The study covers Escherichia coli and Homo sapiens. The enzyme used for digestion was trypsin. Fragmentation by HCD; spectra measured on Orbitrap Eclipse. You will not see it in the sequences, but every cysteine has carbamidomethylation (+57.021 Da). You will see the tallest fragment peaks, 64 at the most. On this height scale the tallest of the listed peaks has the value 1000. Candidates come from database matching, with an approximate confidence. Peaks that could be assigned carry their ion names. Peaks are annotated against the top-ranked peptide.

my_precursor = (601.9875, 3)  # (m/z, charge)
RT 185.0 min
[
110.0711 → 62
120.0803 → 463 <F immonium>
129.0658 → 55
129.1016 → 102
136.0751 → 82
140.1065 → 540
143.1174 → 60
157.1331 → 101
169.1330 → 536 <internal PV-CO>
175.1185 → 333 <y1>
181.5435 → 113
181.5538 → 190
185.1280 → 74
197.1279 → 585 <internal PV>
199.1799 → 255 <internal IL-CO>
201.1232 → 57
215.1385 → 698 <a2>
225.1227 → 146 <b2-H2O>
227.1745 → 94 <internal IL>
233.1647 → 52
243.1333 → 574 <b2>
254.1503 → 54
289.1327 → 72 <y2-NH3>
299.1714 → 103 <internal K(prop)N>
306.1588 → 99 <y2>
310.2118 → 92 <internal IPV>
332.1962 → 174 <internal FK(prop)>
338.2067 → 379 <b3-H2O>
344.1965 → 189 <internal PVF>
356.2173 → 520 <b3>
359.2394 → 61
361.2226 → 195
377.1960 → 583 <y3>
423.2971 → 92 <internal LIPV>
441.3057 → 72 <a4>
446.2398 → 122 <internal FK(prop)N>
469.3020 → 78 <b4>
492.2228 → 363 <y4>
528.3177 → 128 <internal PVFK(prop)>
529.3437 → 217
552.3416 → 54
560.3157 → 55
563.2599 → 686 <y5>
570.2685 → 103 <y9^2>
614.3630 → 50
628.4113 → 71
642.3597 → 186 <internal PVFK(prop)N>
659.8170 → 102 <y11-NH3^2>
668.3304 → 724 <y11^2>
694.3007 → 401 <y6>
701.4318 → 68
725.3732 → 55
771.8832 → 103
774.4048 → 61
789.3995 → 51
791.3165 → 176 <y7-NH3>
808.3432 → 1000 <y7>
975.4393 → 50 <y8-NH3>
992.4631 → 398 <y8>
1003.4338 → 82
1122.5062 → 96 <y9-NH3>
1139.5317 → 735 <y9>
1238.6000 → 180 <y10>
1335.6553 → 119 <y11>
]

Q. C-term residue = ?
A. The residue is arginine (R).

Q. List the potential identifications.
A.
- EILIPVFK(prop)NMADAMR - 0.90

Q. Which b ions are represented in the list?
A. b2, b3 and b4.

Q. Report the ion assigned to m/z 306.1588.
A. The peak at m/z 306.1588 belongs to y2, i.e. the last 2 residues (MR), charge 1+.